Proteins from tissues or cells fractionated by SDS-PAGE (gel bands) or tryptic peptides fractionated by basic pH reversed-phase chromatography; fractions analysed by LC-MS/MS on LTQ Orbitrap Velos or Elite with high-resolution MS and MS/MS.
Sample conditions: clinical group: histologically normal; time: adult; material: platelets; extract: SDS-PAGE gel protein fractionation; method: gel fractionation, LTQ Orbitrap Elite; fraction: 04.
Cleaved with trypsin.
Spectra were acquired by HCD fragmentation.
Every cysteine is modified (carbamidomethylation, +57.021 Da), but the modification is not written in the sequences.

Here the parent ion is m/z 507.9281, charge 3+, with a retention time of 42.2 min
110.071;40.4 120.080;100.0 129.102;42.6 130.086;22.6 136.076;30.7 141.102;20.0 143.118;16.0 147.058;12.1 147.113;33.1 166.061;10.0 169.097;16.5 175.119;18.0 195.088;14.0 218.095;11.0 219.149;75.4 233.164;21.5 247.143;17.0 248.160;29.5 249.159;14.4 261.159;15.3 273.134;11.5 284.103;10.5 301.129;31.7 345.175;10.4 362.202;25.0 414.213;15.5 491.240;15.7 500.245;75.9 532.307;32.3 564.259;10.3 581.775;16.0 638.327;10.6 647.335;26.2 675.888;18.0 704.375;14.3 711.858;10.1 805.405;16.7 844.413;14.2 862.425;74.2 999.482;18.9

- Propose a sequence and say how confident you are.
    VFIYHGSAN(deam)GINTK - firm

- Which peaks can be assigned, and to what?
  120.080,immonium F
500.245,y10^2
219.149,a2
862.425,y9
129.102,y1-H2O
110.071,immonium H
147.113,y1
532.307,y5
301.129,YH internal
136.076,immonium Y
248.160,y2
647.335,y6
362.202,y3
130.086,y1-NH3
233.164,FI-CO internal
999.482,y10
247.143,b2
805.405,y8
581.775,y11^2
491.240,y10-H2O^2
414.213,IYH internal
261.159,FI internal
844.413,y9-H2O
195.088,HG internal
273.134,YH-CO internal
345.175,y3-NH3
711.858,y13^2

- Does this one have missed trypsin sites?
  None.

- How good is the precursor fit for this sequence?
  With a calculated m/z of 507.9281, the error comes to +0.1 ppm.

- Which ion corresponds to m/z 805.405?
  Ion y8 is the peak at m/z 805.405: the last 8 residues (SANGINTK), charge 1+.